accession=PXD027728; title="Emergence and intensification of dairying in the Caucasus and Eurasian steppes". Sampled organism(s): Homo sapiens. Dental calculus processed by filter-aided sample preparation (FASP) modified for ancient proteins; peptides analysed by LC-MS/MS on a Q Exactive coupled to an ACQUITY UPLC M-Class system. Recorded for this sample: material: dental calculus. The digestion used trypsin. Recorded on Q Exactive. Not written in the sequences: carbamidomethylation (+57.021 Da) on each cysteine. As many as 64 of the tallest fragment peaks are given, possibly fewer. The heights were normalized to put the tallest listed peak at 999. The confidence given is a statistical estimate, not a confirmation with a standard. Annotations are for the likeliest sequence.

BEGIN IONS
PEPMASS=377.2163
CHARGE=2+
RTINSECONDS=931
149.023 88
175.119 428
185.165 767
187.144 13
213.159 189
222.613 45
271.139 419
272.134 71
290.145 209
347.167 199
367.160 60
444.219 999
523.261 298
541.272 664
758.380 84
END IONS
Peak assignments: 175.119 (y1) | 290.145 (y2) | 347.167 (y3) | 444.219 (y4) | 222.613 (y4^2) | 541.272 (y5) | 271.139 (y5^2) | 213.159 (b2) | 272.134 (y2-H2O) | 185.165 (a2) | 367.160 (int PPGN[+0.9840])
Peptide candidates: {"VLPPGN[+0.9840]R": "98%"}
Mods: deamidation on N6
Chemical formula: C33H56N10O10
Precursor mass error: -0.1 ppm
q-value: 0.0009